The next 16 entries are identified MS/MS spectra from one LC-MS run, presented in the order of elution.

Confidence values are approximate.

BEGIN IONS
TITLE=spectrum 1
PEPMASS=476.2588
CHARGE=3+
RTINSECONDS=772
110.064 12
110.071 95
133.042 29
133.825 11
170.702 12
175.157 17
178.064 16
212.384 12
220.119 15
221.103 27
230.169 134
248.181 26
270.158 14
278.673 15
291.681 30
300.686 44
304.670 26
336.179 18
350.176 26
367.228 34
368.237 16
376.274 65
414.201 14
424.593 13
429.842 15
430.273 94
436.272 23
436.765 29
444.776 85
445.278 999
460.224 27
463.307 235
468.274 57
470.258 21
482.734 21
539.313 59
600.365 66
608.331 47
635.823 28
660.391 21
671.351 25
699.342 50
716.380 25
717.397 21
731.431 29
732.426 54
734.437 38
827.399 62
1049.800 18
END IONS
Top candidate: [+229.1629]-HTAC[+57.0215]QHSK[+229.1629]
Estimated probability: 0.99
Theoretical neutral mass: 1425.7553 Da
Precursor mass error: -0.5 ppm
Precursor neutral mass: 1425.755 Da
Peak labels: 110.071 H immonium, 133.042 C(cam) immonium, 230.169 cleaved tag, 270.158 b3++, 291.681 y3-H2O++, 300.686 y3++, 350.176 b4++, 367.228 b1+, 376.274 y1+, 414.201 b5++, 463.307 y2+, 468.274 b2+, 470.258 p-H2O+++, 482.734 b6++, 539.313 b3+, 600.365 y3+, 671.351 a4+, 699.342 b4+, 827.399 b5+

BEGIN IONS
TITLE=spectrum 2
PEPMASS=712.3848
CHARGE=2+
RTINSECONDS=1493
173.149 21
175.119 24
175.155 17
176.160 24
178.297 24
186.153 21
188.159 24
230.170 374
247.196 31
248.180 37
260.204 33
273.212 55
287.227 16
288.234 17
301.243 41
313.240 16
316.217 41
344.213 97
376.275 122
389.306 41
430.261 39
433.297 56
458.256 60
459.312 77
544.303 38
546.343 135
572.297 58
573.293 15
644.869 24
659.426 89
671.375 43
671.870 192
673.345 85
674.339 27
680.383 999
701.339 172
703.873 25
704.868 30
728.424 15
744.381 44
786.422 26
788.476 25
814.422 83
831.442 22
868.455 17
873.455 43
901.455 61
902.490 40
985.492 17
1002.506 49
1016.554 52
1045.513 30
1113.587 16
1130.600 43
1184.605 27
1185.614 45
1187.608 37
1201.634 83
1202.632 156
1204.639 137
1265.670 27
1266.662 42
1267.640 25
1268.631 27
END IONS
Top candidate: [+229.1629]-NNNELSM[+15.9949]K[+229.1629]
Estimated probability: 0.99
Theoretical neutral mass: 1422.7543 Da
Precursor mass error: +0.6 ppm
Precursor neutral mass: 1422.755 Da
Peak labels: 230.170 cleaved tag, 316.217 a1+, 344.213 b1+, 376.275 y1+, 430.261 a2+, 458.256 b2+, 459.312 y2-CH4SO+, 544.303 a3+, 546.343 y3-CH4SO+, 572.297 b3+, 659.426 y4-CH4SO+, 673.345 a4+, 680.383 p-CH4SO++, 701.339 b4+, 703.873 p-NH3++, 814.422 b5+, 873.455 a6+, 901.455 b6+, 1016.554 y7-CH4SO+

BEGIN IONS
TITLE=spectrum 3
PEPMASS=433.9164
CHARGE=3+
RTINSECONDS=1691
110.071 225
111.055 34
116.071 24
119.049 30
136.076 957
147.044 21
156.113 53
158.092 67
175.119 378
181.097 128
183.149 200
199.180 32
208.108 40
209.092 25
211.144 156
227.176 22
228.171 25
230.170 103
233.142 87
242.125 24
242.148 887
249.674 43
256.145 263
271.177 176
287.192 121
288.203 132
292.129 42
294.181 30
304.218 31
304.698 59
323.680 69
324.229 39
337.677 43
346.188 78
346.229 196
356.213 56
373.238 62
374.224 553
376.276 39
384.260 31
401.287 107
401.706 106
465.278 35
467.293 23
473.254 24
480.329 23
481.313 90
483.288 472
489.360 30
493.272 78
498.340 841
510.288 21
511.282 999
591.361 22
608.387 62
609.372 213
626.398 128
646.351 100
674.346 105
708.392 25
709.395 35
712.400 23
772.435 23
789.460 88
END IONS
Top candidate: [+229.1629]-GSHYQPILR
Estimated probability: 0.99
Theoretical neutral mass: 1298.7298 Da
Precursor mass error: -1.9 ppm
Precursor neutral mass: 1298.727 Da
Peak labels: 110.071 H immonium, 136.076 Y immonium, 158.092 y1-NH3+, 175.119 y1+, 183.149 int PI-CO, 199.180 int IL-CO, 211.144 int PI, 227.176 int IL, 230.170 cleaved tag, 249.674 y4++, 256.145 b3++, 271.177 y2-NH3+, 287.192 b1+, 288.203 y2+, 292.129 int YQ, 324.229 int PIL, 337.677 b4++, 346.229 a2+, 356.213 b2-H2O+, 374.224 b2+, 384.260 y3-NH3+, 401.287 y3+, 401.706 b5++, 480.329 y4-H2O+, 481.313 y4-NH3+, 483.288 a3+, 493.272 b3-H2O+, 498.340 y4+, 511.282 b3+, 609.372 y5-NH3+, 626.398 y5+, 646.351 a4+, 674.346 b4+, 772.435 y6-NH3+, 789.460 y6+

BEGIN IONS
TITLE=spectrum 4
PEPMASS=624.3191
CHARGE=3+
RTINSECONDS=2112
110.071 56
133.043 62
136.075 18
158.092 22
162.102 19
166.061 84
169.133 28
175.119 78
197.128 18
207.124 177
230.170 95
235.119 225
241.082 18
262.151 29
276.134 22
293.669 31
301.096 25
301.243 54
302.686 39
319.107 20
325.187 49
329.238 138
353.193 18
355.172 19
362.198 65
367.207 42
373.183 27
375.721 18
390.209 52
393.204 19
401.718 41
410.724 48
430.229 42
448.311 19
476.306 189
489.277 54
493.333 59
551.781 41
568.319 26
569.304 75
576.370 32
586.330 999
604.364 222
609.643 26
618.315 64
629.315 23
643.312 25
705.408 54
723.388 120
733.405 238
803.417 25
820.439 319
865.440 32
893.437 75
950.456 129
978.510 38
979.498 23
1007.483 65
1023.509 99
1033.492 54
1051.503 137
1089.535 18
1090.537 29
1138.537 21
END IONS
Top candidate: [+229.1629]-VFQEC[+57.0215]GTPHPVQSR
Estimated probability: 0.99
Theoretical neutral mass: 1869.9359 Da
Precursor mass error: -0.2 ppm
Precursor neutral mass: 1869.935 Da
Peak labels: 110.071 H immonium, 133.043 C(cam) immonium, 158.092 y1-NH3+, 169.133 int PV-CO, 175.119 y1+, 197.128 int PV, 207.124 int PH-CO, 230.170 cleaved tag, 235.119 int PH, 262.151 y2+, 276.134 int FQ, 293.669 y5++, 301.096 int C[+57.0215]GT-H2O, 301.243 a1+, 319.107 int C[+57.0215]GT, 325.187 int PVQ, 329.238 b1+, 353.193 y6-H2O++, 362.198 y6++, 373.183 y3-NH3+, 390.209 y3+, 401.718 y7-H2O++, 410.724 y7++, 448.311 a2+, 476.306 b2+, 489.277 y4+, 568.319 y5-H2O+, 569.304 y5-NH3+, 576.370 a3+, 586.330 y5+, 604.364 b3+, 618.315 p-H2O+++, 643.312 b9++, 705.408 a4+, 723.388 y6+, 733.405 b4+, 803.417 y7-NH3+, 820.439 y7+, 865.440 a5+, 893.437 b5+, 950.456 b6+, 978.510 y9+, 1023.509 a7+, 1033.492 b7-H2O+, 1051.503 b7+, 1138.537 y10+

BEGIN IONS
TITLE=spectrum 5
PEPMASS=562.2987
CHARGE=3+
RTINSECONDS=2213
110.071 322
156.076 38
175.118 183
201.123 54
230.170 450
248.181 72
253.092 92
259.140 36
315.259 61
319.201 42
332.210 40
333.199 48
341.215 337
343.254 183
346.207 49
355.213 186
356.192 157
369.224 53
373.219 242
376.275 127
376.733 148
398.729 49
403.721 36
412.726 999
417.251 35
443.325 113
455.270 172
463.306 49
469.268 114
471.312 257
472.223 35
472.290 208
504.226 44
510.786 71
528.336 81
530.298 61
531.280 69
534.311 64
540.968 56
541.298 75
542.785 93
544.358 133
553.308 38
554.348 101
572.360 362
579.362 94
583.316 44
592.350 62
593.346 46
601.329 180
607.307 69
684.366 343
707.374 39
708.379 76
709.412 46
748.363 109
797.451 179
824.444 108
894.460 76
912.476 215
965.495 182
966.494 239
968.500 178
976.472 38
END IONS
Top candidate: [+229.1629]-LQTHDIM[+15.9949]EVPTR
Estimated probability: 0.99
Theoretical neutral mass: 1683.8817 Da
Precursor mass error: -4.4 ppm
Precursor neutral mass: 1683.874 Da
Peak labels: 110.071 H immonium, 175.118 y1+, 230.170 cleaved tag, 253.092 int HD, 259.140 y2-NH3+, 315.259 a1+, 343.254 b1+, 346.207 b4-H2O++, 355.213 b4++, 356.192 y3-NH3+, 373.219 y3+, 403.721 b5-H2O++, 412.726 b5++, 469.268 b6++, 471.312 b2+, 472.290 y4+, 540.968 p-CH4SO+++, 541.298 p-CH4SO+++ isotope, 542.785 b7++, 554.348 b3-H2O+, 572.360 b3+, 583.316 y5-H2O+, 601.329 y5+, 607.307 b8++, 684.366 y6-CH4SO+, 709.412 b4+, 748.363 y6+, 797.451 y7-CH4SO+, 824.444 b5+, 912.476 y8-CH4SO+, 976.472 y8+

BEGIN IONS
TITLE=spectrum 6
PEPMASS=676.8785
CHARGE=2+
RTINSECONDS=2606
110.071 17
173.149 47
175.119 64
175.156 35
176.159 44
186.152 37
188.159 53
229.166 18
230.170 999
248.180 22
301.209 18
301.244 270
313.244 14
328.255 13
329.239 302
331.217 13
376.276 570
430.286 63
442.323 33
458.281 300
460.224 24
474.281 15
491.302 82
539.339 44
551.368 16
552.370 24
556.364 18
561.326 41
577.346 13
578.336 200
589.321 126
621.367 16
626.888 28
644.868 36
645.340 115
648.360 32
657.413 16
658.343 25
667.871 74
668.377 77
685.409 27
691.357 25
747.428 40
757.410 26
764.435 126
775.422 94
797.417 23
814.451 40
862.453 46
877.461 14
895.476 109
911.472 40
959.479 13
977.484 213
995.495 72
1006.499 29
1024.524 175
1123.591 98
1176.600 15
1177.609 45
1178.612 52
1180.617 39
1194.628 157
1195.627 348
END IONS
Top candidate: [+229.1629]-VEMSVSDK[+229.1629]
Estimated probability: 0.99
Theoretical neutral mass: 1351.7423 Da
Precursor mass error: +0.1 ppm
Precursor neutral mass: 1351.742 Da
Peak labels: 230.170 cleaved tag, 301.244 a1+, 329.239 b1+, 376.276 y1+, 430.286 a2+, 458.281 b2+, 474.281 y2-NH3+, 491.302 y2+, 561.326 a3+, 578.336 y3+, 589.321 b3+, 658.343 b4-H2O+, 667.871 p-H2O++, 668.377 p-H2O++ isotope, 747.428 a5+, 757.410 b5-H2O+, 764.435 y5+, 775.422 b5+, 862.453 b6+, 877.461 y6-H2O+, 895.476 y6+, 977.484 b7+, 1006.499 y7-H2O+, 1024.524 y7+

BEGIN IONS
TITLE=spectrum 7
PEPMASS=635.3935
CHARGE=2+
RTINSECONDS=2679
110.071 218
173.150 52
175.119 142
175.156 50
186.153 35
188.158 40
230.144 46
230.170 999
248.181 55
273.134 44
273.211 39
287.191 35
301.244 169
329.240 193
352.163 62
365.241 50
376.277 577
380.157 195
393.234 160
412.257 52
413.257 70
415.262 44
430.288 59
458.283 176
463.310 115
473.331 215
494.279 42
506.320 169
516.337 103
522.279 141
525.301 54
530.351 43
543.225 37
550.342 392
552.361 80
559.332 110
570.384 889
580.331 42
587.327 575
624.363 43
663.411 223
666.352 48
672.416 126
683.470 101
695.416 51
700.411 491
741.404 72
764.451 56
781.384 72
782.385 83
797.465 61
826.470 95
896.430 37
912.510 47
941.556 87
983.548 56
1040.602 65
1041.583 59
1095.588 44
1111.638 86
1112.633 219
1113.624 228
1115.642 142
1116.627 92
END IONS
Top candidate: [+229.1629]-VEELPPK[+229.1629]
Estimated probability: 0.99
Theoretical neutral mass: 1268.7746 Da
Precursor mass error: -1.7 ppm
Precursor neutral mass: 1268.772 Da
Peak labels: 230.170 cleaved tag, 301.244 a1+, 329.240 b1+, 376.277 y1+, 430.288 a2+, 458.283 b2+, 473.331 y2+, 559.332 a3+, 570.384 y3+, 587.327 b3+, 672.416 a4+, 683.470 y4+, 700.411 b4+, 797.465 b5+, 941.556 y6+

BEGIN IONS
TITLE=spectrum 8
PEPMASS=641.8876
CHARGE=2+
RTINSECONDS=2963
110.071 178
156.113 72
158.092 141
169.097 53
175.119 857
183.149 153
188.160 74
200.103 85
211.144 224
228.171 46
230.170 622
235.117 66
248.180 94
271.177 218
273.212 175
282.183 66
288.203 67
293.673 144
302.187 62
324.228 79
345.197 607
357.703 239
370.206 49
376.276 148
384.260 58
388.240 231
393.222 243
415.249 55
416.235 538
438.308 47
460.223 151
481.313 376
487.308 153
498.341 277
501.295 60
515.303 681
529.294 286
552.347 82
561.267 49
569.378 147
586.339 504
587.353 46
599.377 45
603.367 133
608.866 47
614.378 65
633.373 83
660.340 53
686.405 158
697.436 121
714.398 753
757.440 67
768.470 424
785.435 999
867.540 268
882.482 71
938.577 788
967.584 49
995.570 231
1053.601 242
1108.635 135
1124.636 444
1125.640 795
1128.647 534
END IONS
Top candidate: [+229.1629]-DAVAQAPLLR
Estimated probability: 0.99
Theoretical neutral mass: 1281.7608 Da
Precursor mass error: -0.1 ppm
Precursor neutral mass: 1281.761 Da
Peak labels: 158.092 y1-NH3+, 169.097 int AP, 175.119 y1+, 183.149 int PL-CO, 200.103 int AQ, 211.144 int PL, 230.170 cleaved tag, 271.177 y2-NH3+, 282.183 int APL, 288.203 y2+, 324.228 int PLL, 345.197 b1+, 370.206 int AVAQ, 384.260 y3-NH3+, 388.240 a2+, 416.235 b2+, 481.313 y4-NH3+, 487.308 a3+, 498.341 y4+, 515.303 b3+, 552.347 y5-NH3+, 569.378 y5+, 586.339 b4+, 633.373 p-NH3++, 686.405 a5+, 697.436 y6+, 714.398 b5+, 757.440 a6+, 768.470 y7+, 785.435 b6+, 867.540 y8+, 882.482 b7+, 938.577 y9+, 995.570 b8+

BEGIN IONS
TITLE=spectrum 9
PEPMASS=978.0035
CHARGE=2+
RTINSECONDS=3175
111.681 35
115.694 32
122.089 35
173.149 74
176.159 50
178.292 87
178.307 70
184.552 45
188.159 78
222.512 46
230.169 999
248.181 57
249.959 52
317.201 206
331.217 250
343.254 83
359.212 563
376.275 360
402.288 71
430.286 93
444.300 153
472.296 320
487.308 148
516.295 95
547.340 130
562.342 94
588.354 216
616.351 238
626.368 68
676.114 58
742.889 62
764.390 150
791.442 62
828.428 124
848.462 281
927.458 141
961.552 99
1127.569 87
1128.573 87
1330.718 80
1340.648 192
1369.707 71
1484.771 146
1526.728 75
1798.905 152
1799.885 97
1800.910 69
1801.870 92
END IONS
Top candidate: [+229.1629]-SIGEPDSLYGC[+57.0215]GGGK[+229.1629]
Estimated probability: 0.99
Theoretical neutral mass: 1953.9872 Da
Precursor mass error: +2.7 ppm
Precursor neutral mass: 1953.992 Da
Peak labels: 230.169 cleaved tag, 317.201 b1+, 376.275 y1+, 402.288 a2+, 430.286 b2+, 487.308 b3+, 547.340 y4+, 588.354 a4+, 616.351 b4+, 764.390 y6+, 828.428 b6+, 927.458 y7+, 1127.569 y9+, 1128.573 y9+ isotope
Likely interfering peptide: [+229.1629]-ELPGPGSQLGGTAGEK[+229.1629] [z=2] - 472.296 b2+, 562.342 y3+, 626.368 b4+, 791.442 y6+, 848.462 y7+, 961.552 y8+, 1330.718 y12+

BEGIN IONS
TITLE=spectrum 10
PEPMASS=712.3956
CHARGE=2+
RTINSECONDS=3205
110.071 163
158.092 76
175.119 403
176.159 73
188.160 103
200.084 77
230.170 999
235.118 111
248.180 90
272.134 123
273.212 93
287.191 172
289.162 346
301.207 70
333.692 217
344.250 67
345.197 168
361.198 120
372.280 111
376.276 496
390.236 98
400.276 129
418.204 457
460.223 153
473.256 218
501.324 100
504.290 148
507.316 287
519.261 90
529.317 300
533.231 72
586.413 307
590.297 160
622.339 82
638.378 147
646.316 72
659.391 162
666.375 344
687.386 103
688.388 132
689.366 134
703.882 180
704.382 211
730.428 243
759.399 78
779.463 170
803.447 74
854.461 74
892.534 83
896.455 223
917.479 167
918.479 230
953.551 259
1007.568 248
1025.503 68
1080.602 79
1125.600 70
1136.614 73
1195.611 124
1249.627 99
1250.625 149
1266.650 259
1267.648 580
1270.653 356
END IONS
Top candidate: [+229.1629]-DSSAVLDMK[+229.1629]
Estimated probability: 0.90
Theoretical neutral mass: 1422.7794 Da
Precursor mass error: -1.9 ppm
Precursor neutral mass: 1422.777 Da
Peak labels: 230.170 cleaved tag, 345.197 b1+, 376.276 y1+, 507.316 y2+, 519.261 b3+, 590.297 b4+, 622.339 y3+, 689.366 b5+, 703.882 p-NH3++, 704.382 p-NH3++ isotope, 917.479 b7+

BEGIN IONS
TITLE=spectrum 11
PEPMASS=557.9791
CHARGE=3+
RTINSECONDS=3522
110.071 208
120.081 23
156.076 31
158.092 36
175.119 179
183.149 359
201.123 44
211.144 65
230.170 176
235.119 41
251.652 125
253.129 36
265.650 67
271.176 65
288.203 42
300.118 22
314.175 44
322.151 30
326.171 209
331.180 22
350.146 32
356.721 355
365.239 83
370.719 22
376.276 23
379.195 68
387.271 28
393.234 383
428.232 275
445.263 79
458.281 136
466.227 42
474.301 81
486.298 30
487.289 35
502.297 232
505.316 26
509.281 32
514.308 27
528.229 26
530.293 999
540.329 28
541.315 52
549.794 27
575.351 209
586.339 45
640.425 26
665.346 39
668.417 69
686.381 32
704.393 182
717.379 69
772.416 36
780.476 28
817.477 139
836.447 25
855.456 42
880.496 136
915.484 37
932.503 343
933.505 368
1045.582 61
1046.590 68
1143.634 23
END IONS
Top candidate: [+229.1629]-YHPIDIETSVIR
Estimated probability: 0.99
Theoretical neutral mass: 1670.9195 Da
Precursor mass error: -2.4 ppm
Precursor neutral mass: 1670.915 Da
Peak labels: 110.071 H immonium, 158.092 y1-NH3+, 175.119 y1+, 183.149 int PI-CO, 211.144 int PI, 230.170 cleaved tag, 235.119 int HP, 265.650 b2++, 271.176 y2-NH3+, 288.203 y2+, 314.175 b3++, 326.171 int PID, 365.239 a1+, 370.719 b4++, 387.271 y3+, 393.234 b1+, 428.232 b5++, 474.301 y4+, 502.297 a2+, 530.293 b2+, 575.351 y5+, 686.381 y6-H2O+, 704.393 y6+, 817.477 y7+, 855.456 b5+, 915.484 y8-NH3+, 932.503 y8+, 933.505 y8+ isotope, 1045.582 y9+, 1046.590 y9+ isotope

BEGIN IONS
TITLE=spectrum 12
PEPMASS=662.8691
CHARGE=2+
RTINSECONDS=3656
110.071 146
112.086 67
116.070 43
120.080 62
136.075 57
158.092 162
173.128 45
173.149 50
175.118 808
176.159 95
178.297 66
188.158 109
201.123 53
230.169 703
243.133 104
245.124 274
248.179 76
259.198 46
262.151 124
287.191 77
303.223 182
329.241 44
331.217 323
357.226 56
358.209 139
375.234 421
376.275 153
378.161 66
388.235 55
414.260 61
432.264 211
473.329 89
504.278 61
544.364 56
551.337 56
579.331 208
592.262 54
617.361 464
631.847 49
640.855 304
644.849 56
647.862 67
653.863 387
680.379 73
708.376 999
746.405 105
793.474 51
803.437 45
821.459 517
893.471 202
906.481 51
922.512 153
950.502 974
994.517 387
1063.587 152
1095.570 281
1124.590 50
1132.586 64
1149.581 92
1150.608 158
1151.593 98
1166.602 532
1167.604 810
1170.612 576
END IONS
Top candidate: [+229.1629]-TTFEIEISR
Estimated probability: 0.99
Theoretical neutral mass: 1323.7237 Da
Precursor mass error: -0.1 ppm
Precursor neutral mass: 1323.724 Da
Peak labels: 112.086 R-NH3 immonium, 120.080 F immonium, 158.092 y1-NH3+, 173.128 int IS-CO, 175.118 y1+, 201.123 int IS, 230.169 cleaved tag, 243.133 int EI, 245.124 y2-NH3+, 262.151 y2+, 303.223 a1+, 331.217 b1+, 357.226 y3-H2O+, 358.209 y3-NH3+, 375.234 y3+, 432.264 b2+, 504.278 y4+, 551.337 a3+, 579.331 b3+, 617.361 y5+, 653.863 p-H2O++, 680.379 a4+, 708.376 b4+, 746.405 y6+, 821.459 b5+, 893.471 y7+, 922.512 a6+, 950.502 b6+, 994.517 y8+, 1063.587 b7+, 1150.608 b8+

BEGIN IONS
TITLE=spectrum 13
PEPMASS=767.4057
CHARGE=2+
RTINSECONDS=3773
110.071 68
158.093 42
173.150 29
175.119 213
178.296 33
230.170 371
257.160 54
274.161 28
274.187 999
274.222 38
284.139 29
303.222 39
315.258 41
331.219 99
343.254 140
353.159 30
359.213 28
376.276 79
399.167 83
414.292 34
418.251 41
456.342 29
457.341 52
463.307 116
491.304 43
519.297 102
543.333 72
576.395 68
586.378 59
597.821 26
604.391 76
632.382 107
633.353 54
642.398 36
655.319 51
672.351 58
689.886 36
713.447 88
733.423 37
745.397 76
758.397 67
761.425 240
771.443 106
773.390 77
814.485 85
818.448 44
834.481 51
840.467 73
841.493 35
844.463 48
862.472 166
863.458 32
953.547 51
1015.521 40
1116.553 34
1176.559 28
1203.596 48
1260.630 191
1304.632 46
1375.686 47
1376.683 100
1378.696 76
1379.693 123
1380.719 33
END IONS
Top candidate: [+229.1629]-TSTLETPWDVR
Estimated probability: 0.99
Theoretical neutral mass: 1532.8038 Da
Precursor mass error: -4.5 ppm
Precursor neutral mass: 1532.797 Da
Peak labels: 158.093 y1-NH3+, 175.119 y1+, 230.170 cleaved tag, 257.160 y2-NH3+, 274.187 y2+, 284.139 int PW, 303.222 a1+, 331.219 b1+, 399.167 int PWD, 418.251 b2+, 491.304 a3+, 519.297 b3+, 632.382 b4+, 655.319 y5-NH3+, 672.351 y5+, 758.397 p-H2O++, 761.425 b5+, 773.390 y6+, 834.481 a6+, 844.463 b6-H2O+, 862.472 b6+, 1015.521 y8+, 1203.596 y10+, 1260.630 b9+

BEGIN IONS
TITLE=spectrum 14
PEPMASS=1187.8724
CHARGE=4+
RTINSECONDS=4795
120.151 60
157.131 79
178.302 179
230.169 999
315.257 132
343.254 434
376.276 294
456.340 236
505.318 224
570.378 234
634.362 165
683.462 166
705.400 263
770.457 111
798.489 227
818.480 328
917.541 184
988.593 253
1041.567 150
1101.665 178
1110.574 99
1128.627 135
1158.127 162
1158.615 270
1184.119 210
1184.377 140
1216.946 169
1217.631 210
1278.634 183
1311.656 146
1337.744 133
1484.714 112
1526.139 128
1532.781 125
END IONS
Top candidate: [+229.1629]-IINLDNESQTTSSSNNEK[+229.1629]PEQEK[+229.1629]EEDIAVLAEEK[+229.1629]
Estimated probability: 0.90
Theoretical neutral mass: 4747.4699 Da
Precursor mass error: -2.0 ppm
Precursor neutral mass: 4747.460 Da
Peak labels: 230.169 cleaved tag, 315.257 a1+, 343.254 b1+, 376.276 y1+, 456.340 b2+, 505.318 y2+, 570.378 b3+, 634.362 y3+, 683.462 b4+, 705.400 y4+, 798.489 b5+, 818.480 y5+, 917.541 y6+, 988.593 y7+, 1041.567 b7+, 1101.665 y8+, 1128.627 b8+, 1158.127 y16++, 1217.631 b18++

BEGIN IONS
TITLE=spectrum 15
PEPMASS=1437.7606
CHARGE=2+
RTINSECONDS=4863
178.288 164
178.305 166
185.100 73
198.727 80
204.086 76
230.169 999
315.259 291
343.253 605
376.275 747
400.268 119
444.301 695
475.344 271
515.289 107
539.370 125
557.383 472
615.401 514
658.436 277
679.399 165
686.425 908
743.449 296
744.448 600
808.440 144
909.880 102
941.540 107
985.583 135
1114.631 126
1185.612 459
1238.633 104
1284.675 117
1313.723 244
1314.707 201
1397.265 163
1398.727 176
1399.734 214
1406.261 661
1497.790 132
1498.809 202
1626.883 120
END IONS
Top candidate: [+229.1629]-ITLEGPTEDVNVAQEQIEGM[+15.9949]VK[+229.1629]
Estimated probability: 0.99
Theoretical neutral mass: 2873.5098 Da
Precursor mass error: -1.1 ppm
Precursor neutral mass: 2873.507 Da
Peak labels: 230.169 cleaved tag, 315.259 a1+, 343.253 b1+, 376.275 y1+, 444.301 b2+, 475.344 y2+, 539.370 b3-H2O+, 557.383 b3+, 615.401 y4-CH4SO+, 658.436 a4+, 679.399 y4+, 686.425 b4+, 743.449 b5+, 744.448 y5-CH4SO+, 808.440 y5+, 941.540 b7+, 985.583 y7-CH4SO+, 1114.631 y8-CH4SO+, 1185.612 b9+, 1284.675 b10+, 1313.723 y10-CH4SO+, 1398.727 b11+, 1399.734 b11+ isotope, 1497.790 b12+

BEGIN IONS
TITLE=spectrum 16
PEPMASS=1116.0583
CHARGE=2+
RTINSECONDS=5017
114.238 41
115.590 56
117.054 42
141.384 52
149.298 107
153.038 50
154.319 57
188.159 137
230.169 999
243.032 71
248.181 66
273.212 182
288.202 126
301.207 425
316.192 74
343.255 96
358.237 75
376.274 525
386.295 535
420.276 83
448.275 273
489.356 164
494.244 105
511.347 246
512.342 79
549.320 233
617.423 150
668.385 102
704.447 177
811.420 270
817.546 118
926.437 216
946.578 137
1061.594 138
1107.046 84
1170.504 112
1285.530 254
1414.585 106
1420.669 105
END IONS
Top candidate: [+229.1629]-AFTFDDEDDELSQLK[+229.1629]
Estimated probability: 0.99
Theoretical neutral mass: 2230.1047 Da
Precursor mass error: -1.2 ppm
Precursor neutral mass: 2230.102 Da
Peak labels: 230.169 cleaved tag, 273.212 a1+, 301.207 b1+, 376.274 y1+, 420.276 a2+, 448.275 b2+, 489.356 y2+, 549.320 b3+, 617.423 y3+, 704.447 y4+, 811.420 b5+, 817.546 y5+, 926.437 b6+, 946.578 y6+, 1061.594 y7+, 1107.046 p-H2O++, 1170.504 b8+, 1285.530 b9+, 1414.585 b10+

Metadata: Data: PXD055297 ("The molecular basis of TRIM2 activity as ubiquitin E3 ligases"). Species in the dataset: Homo sapiens and Mus musculus. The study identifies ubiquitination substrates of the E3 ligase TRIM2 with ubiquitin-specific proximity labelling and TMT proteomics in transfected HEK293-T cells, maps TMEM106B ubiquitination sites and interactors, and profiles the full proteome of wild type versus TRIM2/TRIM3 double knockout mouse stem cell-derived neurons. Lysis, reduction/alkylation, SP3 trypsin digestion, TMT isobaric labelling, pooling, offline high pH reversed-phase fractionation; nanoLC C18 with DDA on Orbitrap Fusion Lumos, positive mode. Conditions of this sample: method: TMT isobaric labelling, high pH reversed-phase fractionation, nanoLC-MS/MS DDA; fraction: fraction 10. Proteins were cut into peptides with trypsin. Fragmentation by HCD.